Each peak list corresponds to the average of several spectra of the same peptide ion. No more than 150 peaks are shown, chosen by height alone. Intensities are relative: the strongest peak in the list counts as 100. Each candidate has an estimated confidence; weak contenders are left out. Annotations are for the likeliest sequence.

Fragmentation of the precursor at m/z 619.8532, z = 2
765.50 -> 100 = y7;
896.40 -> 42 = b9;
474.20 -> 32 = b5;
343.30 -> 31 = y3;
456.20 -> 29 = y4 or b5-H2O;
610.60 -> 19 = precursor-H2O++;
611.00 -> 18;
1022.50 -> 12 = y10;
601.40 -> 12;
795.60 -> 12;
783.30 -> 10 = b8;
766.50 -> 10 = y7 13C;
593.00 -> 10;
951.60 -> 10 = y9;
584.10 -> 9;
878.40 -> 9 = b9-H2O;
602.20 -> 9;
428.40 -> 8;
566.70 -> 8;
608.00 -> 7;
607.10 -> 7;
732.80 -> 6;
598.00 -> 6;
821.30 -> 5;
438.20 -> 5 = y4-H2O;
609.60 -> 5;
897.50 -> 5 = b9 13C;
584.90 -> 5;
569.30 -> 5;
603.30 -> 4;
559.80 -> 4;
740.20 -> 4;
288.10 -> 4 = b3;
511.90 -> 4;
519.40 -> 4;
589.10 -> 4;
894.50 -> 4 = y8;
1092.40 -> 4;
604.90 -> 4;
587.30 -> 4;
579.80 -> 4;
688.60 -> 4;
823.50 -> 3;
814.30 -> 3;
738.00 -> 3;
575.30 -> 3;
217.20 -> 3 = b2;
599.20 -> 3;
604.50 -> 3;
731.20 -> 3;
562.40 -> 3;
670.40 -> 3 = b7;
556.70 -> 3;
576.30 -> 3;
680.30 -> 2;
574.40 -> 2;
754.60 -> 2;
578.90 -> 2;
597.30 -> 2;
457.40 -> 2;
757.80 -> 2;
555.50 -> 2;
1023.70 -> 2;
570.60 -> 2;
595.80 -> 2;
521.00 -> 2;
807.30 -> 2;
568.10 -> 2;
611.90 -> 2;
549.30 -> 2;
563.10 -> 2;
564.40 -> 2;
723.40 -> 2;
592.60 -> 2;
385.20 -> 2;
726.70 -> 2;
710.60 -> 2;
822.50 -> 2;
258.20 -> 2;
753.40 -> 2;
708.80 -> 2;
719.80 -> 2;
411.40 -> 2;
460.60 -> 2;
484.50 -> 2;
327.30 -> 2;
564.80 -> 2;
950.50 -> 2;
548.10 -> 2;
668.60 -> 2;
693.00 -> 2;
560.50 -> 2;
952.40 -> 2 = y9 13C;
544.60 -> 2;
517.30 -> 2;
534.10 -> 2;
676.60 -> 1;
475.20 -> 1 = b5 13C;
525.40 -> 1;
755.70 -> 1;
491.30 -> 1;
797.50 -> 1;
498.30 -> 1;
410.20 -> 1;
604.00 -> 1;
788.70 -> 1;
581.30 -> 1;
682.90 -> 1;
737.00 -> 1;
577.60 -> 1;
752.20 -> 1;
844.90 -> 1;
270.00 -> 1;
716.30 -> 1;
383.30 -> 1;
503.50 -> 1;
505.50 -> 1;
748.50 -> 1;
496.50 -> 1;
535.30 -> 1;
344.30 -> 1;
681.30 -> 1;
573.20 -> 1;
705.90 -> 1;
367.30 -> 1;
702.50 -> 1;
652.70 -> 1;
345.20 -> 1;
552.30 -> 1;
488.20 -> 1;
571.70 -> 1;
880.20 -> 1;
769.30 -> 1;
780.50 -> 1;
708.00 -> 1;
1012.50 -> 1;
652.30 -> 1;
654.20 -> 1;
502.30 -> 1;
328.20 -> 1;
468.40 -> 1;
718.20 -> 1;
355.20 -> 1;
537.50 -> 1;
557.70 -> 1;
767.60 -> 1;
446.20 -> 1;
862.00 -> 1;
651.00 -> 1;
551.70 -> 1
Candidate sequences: {"TDAGEPVLIPVK": "99%"}
Mods: none | Chemical formula: C56H95N13O18 | Share of listed intensity explained: 49% | Bond coverage: 7 of 11 | Protein: Large ribosomal subunit protein uL24m (mrpl40, O14178) | Residues: 146-157

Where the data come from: Organism of origin: Schizosaccharomyces pombe. Method used for fragmentation: CID. Low-resolution MS/MS; allow 0.5 m/z on fragment masses.